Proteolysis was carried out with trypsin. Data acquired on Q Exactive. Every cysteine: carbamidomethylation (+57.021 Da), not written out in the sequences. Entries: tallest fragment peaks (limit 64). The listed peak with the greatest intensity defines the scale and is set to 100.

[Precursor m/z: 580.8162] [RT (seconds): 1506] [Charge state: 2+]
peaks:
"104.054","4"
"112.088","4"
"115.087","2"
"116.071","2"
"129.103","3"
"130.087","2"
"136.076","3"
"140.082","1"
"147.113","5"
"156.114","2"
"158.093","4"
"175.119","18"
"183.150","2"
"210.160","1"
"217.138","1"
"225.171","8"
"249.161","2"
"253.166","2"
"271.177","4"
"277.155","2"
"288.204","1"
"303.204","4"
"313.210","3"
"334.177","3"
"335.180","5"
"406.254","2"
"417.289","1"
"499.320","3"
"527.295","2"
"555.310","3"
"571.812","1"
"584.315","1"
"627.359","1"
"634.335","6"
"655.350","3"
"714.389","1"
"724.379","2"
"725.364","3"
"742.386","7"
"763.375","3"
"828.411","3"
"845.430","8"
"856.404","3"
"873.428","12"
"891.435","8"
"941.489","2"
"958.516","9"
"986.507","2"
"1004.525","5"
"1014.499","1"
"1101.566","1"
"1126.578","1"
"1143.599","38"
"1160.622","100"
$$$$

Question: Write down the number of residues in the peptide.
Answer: Residue count: 10.

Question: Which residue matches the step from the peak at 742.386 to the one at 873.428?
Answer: That is a gap of 131.042, so it matches methionine (M) (residue mass 131.040).

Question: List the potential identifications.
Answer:
* RIQEGASMIR (99%)

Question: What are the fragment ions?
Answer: immonium M at 104.05, immonium R-NH3 at 112.09, y1-NH3 at 158.09, y1 at 175.12, b2-NH3 at 253.17, y2-NH3 at 271.18, y2 at 288.20, b4 at 527.30, parent-H2O^2 at 571.81, b5 at 584.32, a6 at 627.36, y6 at 634.34, b6 at 655.35, a7 at 714.39, b7-H2O at 724.38, b7-NH3 at 725.36, b7 at 742.39, y7 at 763.38, a8 at 845.43, b8-NH3 at 856.40, b8 at 873.43, y8 at 891.44, a9 at 958.52, b9 at 986.51, y9 at 1004.53, parent at 1160.62

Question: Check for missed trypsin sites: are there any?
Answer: The count is 1, after R1.

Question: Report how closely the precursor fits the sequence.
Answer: Expected m/z 580.8139; deviation +4.0 ppm.

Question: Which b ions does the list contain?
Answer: b4, b5, b6, b7, b8 and b9.

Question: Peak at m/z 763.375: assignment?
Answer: Assignment for m/z 763.375: y7, i.e. the last 7 residues (EGASMIR), charge 1+.